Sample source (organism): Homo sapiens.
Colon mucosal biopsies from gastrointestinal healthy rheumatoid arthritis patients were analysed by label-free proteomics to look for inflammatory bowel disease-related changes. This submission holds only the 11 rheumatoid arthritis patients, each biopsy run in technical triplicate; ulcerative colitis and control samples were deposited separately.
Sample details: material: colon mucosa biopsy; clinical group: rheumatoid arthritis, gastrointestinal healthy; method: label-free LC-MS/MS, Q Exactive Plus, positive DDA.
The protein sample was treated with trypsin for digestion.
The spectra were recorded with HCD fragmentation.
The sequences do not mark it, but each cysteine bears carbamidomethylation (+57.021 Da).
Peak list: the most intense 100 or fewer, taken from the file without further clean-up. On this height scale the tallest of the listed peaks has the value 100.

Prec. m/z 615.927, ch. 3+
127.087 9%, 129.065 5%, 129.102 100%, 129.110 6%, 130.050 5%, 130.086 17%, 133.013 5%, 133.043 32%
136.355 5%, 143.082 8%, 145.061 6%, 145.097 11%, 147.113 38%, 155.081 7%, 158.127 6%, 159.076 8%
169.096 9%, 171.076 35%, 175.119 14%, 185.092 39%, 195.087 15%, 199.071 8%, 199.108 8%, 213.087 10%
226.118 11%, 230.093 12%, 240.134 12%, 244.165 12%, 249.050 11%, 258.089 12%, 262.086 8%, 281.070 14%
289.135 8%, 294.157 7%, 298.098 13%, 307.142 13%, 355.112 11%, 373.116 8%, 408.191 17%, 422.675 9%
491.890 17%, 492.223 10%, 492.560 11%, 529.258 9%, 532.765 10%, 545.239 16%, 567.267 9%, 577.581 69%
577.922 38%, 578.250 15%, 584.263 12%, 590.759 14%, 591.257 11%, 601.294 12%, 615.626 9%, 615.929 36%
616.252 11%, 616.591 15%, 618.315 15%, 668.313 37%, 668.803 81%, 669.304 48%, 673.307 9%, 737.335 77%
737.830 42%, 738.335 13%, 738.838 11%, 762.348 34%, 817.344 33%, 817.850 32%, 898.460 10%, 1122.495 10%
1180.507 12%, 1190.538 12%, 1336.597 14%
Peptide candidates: {"DPCHGVTCRPQ(deam)ETCK": "99%"}
Modifications: deamidation on Q11; Elemental formula: C72H116N24O27S3; Theoretical neutral mass: 1844.7604 Da; Matched intensity: 55%; Bond coverage: 8 of 14; From protein: IgGFc-binding protein (FCGBP, Q9Y6R7); Taxon: Homo sapiens; Measured neutral mass: 1844.759 Da; Order taken from the database: G5-P10, Q11-E12
Identified fragments:
129.102 y1-H2O
130.086 y1-NH3
133.043 C(cam) immonium
147.113 y1
185.092 a2
213.087 b2
289.135 y2-H2O
294.157 internal HGV
307.142 y2
355.112 b3-H2O
373.116 b3
408.191 y3
491.890 y12³⁺
492.223 y12³⁺ M+1
492.560 y12³⁺ M+2
577.581 y14³⁺
590.759 b10²⁺
591.257 b10²⁺ M+1
615.929 precursor³⁺
668.803 y11²⁺
669.304 y11²⁺ M+1
737.335 y12²⁺
817.344 y13²⁺
817.850 y13²⁺ M+1
1180.507 b10
1336.597 y11